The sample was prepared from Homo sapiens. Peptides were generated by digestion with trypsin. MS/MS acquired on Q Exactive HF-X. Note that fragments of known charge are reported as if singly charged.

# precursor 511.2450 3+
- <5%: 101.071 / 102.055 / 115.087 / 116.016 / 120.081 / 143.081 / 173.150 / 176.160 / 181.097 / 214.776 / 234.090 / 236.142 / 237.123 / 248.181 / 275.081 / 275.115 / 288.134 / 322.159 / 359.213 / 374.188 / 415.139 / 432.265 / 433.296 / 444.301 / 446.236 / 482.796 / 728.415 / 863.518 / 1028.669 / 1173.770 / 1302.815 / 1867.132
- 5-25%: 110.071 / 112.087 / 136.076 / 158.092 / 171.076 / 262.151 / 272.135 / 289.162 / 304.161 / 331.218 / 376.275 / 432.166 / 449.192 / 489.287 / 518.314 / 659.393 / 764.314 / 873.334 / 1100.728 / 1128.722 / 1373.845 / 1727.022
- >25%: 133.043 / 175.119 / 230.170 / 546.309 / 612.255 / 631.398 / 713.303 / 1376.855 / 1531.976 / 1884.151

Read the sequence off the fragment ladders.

The precursor m/z of 511.2450 at charge 3+ translates to a neutral mass of 1530.713 Da.

y series, read from the C-terminus, starting from water plus a proton (19.018):
y1 175.119: +156.101 = R
y2 289.162: +114.043 = N
y3 449.192: +160.030 = C(+57.02)
y4 612.255: +163.063 = Y
y5 713.303: +101.048 = T
y6 873.334: +160.031 = C(+57.02)
Whole peptide (MH+) minus the last y ion: 658.39 = residues not identified by this step

b ions read from the N-terminal end; the starting point is a proton (1.007):
b1 331.218: +330.211 = T with the terminal +229.16
b2 432.265: +101.047 = T
b3 489.287: +57.022 = G
b4 546.309: +57.022 = G
b5 659.393: +113.084 = L/I

The peptide comes out as (tmt)-TTGGIC(cam)TYC(cam)NR, calculated mass 1530.712 Da. The mass differences alone cannot distinguish L from I.

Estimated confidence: 0.99
Fragment ions:
imm. R-NH3 112.087
imm. C(cam) 133.043
imm. Y 136.076
y1-NH3 158.092
y1 175.119
cleaved tag 230.170
y2-NH3 272.135
int(C(cam)N) 275.081
y2 289.162
b1 331.218
y3-NH3 432.166
b2 432.265
y3 449.192
b3 489.287
a4 518.314
b4 546.309
y4 612.255
a5 631.398
b5 659.393
y5 713.303
y6 873.334